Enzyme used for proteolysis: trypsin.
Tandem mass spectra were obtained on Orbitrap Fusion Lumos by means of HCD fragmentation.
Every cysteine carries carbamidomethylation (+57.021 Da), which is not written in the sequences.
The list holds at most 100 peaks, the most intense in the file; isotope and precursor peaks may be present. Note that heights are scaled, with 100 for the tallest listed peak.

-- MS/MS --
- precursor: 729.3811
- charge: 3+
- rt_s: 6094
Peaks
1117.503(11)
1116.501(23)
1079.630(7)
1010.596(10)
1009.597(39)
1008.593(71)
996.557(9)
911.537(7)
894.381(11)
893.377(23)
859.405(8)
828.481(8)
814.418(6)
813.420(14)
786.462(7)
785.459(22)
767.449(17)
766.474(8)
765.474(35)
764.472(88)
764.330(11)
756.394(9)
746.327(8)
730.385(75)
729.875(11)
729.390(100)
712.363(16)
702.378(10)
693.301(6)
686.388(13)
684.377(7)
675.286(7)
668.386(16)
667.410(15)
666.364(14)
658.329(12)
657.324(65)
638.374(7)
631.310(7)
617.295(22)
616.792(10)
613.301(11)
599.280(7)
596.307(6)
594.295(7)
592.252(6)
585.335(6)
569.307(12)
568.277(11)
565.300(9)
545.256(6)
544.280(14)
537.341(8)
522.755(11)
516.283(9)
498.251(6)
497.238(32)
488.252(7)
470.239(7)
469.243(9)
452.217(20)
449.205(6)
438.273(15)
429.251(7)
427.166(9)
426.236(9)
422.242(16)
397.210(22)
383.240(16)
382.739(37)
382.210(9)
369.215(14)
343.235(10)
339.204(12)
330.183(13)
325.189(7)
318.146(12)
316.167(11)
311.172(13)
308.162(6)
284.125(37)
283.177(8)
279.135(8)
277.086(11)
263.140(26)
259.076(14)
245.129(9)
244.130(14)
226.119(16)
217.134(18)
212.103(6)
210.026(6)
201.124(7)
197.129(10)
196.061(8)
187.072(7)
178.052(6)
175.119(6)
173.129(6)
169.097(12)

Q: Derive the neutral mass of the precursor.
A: 2185.121 Da, where the mass equals 3 times (m/z − 1.00728).

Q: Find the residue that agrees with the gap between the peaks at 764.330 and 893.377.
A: Gap: 129.047 | Match: glutamate (E) | Residue mass: 129.043

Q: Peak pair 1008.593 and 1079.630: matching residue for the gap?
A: A residue mass of 71.037, that of alanine (A), matches the observed gap of 71.037.

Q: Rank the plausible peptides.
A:
1. EM(ox)PAFTAELTAPFPPVGAPVK, 99%

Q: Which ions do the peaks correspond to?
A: 343.235 = y3; 764.472 = y8; 382.739 = y8^2; 911.537 = y9; 1008.593 = y10; 1079.630 = y11; 277.086 = b2; 592.252 = b5; 693.301 = b6; 764.330 = b7; 893.377 = b8; 638.374 = y13-H2O^2; 259.076 = b2-H2O; 427.166 = b4-H2O; 675.286 = b6-H2O; 746.327 = b7-H2O; 226.119 = GAP internal; 316.167 = PAF internal; 325.189 = PVGA internal; 422.242 = PPVGA internal; 449.205 = FTAE internal; 488.252 = PAFTA internal; 617.295 = PAFTAE internal; 383.240 = y8^2+i; 765.474 = y8+i; 766.474 = y8+2i; 894.381 = b8+i; 1009.597 = y10+i; 1010.596 = y10+2i

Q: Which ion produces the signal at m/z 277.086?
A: The ion observed at m/z 277.086 is b2. It represents the first 2 residues (EM), charge 1+.

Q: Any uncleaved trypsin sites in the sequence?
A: None present.

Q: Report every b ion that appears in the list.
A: b2, b5, b6, b7 and b8.

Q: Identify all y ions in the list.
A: y3, y8, y9, y10 and y11.